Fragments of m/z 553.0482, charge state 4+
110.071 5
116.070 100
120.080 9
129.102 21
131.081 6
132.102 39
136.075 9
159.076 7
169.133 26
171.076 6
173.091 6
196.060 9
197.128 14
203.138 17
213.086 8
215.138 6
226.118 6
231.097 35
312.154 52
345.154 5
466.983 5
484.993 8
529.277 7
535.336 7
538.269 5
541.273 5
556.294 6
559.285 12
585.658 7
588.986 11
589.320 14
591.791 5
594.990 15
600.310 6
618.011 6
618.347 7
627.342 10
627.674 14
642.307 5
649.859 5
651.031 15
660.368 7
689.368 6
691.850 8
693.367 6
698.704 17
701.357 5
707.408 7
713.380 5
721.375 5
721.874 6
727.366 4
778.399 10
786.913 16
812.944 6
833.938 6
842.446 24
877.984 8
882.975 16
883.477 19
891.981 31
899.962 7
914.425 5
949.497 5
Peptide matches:
1) GTGQKQIWRIEGSNKVPVDP - almost certain
Molecular formula: C97H157N29O30 | Precursor mass error: -0.6 ppm | Share of listed intensity explained: 55% | Cleavages seen: 9 of 19 | Source protein: Gelsolin (GSN, P06396) | Position in protein: 443-462 | Taxon: Homo sapiens | Precursor neutral mass: 2208.164 Da | Order not shown by the fragments: G1-T2, G3-Q6, I7-S13
Fragment annotation: 116.070: y1; 231.097: y2; 159.076: b2; 600.310: b6; 721.375: b13 2+; 778.399: b14 2+; 842.446: b15 2+; 891.981: b16 2+; 594.990: b16 3+; 627.342: b17 3+; 660.368: b18 3+; 698.704: b19 3+; 213.086: y2-H2O; 312.154: y3-H2O; 833.938: b15-NH3 2+; 882.975: b16-H2O 2+; 883.477: b16-NH3 2+; 131.081: a2; 169.133: int. VP-CO; 197.128: int. VP; 627.674: b17 3+ isotope; 721.874: b13 2+ isotope

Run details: Origin (species): Homo sapiens. HLA class I (W6/32) and class II (Tü39, L243) peptide complexes immunoaffinity purified from tissue; peptides analysed by reversed-phase nanoLC-MS/MS on LTQ Orbitrap, five technical replicates per sample; Proteome Discoverer search, unspecific cleavage, 5% FDR. Recorded for this sample: material: tumor tissue; clinical group: clear cell renal cell carcinoma; extract: HLA class II peptides (Tü39 and L243 immunoprecipitation). Sample preparation did not include digestion with a protease. Instrument: LTQ Orbitrap, HCD.